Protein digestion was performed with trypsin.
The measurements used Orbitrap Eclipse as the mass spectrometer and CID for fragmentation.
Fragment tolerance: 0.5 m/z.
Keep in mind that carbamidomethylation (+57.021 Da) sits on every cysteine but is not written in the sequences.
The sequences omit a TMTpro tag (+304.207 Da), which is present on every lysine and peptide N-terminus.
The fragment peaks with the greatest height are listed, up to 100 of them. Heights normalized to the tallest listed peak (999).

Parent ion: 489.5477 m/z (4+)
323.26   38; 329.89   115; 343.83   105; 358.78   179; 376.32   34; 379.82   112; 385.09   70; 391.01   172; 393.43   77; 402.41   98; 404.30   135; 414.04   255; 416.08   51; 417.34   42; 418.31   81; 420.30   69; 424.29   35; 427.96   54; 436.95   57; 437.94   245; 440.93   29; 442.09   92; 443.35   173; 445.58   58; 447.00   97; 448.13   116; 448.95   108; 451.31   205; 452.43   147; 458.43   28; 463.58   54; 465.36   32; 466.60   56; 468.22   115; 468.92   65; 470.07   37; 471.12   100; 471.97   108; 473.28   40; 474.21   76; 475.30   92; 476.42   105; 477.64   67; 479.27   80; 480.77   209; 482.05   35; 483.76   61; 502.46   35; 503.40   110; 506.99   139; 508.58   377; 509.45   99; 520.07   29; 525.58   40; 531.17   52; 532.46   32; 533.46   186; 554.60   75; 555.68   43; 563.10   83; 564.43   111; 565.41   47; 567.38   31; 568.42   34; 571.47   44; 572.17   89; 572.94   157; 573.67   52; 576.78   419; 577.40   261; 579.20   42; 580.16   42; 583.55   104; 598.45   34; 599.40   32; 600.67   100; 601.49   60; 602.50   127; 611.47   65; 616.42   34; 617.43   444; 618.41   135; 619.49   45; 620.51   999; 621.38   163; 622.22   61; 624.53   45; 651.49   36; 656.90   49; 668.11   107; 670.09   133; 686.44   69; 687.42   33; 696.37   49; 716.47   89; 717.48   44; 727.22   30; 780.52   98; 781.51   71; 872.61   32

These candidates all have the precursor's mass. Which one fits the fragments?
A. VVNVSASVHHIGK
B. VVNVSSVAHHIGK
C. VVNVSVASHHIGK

B (VVNVSSVAHHIGK).

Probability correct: 99%
Fragment matches:
- 376.32: a1
- 404.30: b1
- 451.31: y1
- 503.40: b2
- 508.58: y2
- 509.45: y2 13C
- 533.46: y7++
- 576.78: y8++
- 617.43: b3
- 618.41: b3 13C
- 620.51: y9++
- 668.11: b10++
- 670.09: y10++
- 716.47: b4
- 717.48: b4 13C